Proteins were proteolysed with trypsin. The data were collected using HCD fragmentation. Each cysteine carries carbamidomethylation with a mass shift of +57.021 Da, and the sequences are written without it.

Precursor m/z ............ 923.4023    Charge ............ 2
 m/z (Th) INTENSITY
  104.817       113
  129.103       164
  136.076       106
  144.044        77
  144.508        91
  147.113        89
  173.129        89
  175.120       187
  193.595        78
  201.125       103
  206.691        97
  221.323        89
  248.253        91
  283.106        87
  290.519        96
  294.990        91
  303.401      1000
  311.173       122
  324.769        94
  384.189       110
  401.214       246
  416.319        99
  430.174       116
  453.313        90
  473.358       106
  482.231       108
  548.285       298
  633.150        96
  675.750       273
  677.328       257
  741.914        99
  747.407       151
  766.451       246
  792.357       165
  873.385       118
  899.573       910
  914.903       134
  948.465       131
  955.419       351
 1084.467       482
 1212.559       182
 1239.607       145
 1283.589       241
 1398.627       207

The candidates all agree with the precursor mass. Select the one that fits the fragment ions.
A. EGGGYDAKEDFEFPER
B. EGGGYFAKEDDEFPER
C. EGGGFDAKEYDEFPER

EGGGFDAKEYDEFPER, candidate C.

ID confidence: 0.99
Explained peaks: immonium Y 136.08, y1 175.12, b4-H2O 283.11, y3-NH3 384.19, y3 401.21, b5-H2O 430.17, y4 548.29, y5 677.33, y6 792.36, b9-H2O 873.39, y7 955.42, y8 1084.47, y9 1212.56, y10 1283.59, y11 1398.63